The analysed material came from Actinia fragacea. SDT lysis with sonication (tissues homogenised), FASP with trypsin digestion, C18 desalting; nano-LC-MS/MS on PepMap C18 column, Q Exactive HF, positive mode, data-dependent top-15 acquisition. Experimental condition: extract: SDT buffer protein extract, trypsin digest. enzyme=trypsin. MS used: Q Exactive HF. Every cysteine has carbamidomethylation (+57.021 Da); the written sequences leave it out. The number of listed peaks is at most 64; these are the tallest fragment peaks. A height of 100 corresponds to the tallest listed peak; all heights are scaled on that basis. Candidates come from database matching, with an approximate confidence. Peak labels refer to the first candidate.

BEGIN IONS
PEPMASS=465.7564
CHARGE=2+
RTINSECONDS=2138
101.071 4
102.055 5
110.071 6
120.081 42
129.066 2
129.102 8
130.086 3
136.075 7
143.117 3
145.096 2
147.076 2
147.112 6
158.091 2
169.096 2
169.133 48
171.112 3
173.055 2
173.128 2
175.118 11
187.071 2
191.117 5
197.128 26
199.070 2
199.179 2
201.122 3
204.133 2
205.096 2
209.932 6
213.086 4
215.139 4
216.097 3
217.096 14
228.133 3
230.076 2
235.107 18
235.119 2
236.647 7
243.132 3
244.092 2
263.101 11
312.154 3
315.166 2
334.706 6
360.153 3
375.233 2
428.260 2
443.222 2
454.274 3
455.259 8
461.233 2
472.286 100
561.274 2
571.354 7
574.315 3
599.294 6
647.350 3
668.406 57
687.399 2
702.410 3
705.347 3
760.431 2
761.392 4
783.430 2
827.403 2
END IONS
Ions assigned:
120.081  immonium F
158.091  y1-NH3
169.133  internal PV-CO
173.128  internal TV-CO
175.118  y1
197.128  internal PV
201.122  internal TV
213.086  internal DP
228.133  y4-NH3 2+
235.107  a2
236.647  y4 2+
263.101  b2
312.154  internal DPV
334.706  y6 2+
360.153  b3
375.233  y3
454.274  y4-H2O
455.259  y4-NH3
472.286  y4
571.354  y5
668.406  y6
783.430  y7
Proposed sequence: FDPVPTVR
Conf.: 99%
Error: +1.3 ppm
Bonds covered: 6 of 7
From protein: Cytochrome c oxidase subunit 4 isoform 1, mitochondrial-like (LOC116297861, A0A6P8I3G1)
Location: 24-31
Observed mass: 929.498 Da